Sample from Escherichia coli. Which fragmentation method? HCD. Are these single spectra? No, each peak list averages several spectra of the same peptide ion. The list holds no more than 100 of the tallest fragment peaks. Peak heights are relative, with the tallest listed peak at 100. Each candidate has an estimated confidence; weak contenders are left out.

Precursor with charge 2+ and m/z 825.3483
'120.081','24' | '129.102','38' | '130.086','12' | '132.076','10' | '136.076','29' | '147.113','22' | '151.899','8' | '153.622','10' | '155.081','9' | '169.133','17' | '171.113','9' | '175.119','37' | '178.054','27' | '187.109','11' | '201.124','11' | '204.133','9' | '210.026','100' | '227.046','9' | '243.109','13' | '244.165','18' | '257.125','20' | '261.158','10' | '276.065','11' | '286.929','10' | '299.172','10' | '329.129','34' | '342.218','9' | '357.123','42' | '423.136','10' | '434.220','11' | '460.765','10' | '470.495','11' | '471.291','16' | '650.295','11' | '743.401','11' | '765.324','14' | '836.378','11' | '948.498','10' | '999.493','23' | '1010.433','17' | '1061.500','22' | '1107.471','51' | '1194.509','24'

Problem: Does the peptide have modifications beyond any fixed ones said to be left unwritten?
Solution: Yes, the peptide bears cyclised carbamidomethylation on C1.

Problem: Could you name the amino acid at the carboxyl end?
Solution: It is arginine (R).

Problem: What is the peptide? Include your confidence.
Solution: C[+39.9949]NVVSPGSTDTDMQR
Estimated confidence: 0.99
Not ruled out: none in contention

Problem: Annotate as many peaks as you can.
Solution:
1107.471	y10
357.123	b3
175.119	y1
329.129	a3
1194.509	y11
1010.433	y9
765.324	y6
434.220	y3
650.295	y5

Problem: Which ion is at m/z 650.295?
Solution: The identity of the m/z 650.295 peak is y5: the last 5 residues (TDMQR), charge 1+.

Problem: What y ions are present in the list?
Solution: y1, y3, y5, y6, y9, y10 and y11.

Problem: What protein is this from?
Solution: 2,3-dihydro-2,3-dihydroxybenzoate dehydrogenase (entA, P15047), residues 169 to 183.